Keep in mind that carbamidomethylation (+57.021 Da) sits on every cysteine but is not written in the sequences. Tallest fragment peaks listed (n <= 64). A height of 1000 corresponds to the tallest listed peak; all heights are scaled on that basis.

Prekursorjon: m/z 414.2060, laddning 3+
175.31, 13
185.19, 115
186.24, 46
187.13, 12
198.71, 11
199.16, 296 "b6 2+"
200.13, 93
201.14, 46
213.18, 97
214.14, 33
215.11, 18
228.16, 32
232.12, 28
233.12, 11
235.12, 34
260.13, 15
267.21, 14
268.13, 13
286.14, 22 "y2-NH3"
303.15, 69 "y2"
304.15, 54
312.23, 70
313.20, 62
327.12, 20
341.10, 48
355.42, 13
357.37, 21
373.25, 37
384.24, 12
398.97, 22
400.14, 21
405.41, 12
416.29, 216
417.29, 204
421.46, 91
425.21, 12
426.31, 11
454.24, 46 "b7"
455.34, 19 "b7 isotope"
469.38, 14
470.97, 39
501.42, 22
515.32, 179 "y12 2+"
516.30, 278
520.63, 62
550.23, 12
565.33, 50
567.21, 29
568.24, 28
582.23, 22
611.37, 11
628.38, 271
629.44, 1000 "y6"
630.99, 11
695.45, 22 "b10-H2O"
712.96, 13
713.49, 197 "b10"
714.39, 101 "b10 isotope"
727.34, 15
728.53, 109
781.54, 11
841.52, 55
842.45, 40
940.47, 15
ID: GGPGAGGSATPGAQR [0.80]; alternatively MTAAGPGAAPSPGR [0.15]

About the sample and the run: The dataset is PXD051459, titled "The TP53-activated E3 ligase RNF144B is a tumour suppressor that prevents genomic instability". Material from Mus musculus was analysed. The digestion used trypsin. Spectra were recorded on Orbitrap Eclipse using HCD fragmentation. Fragment masses are of low resolution, good to about 0.5 m/z.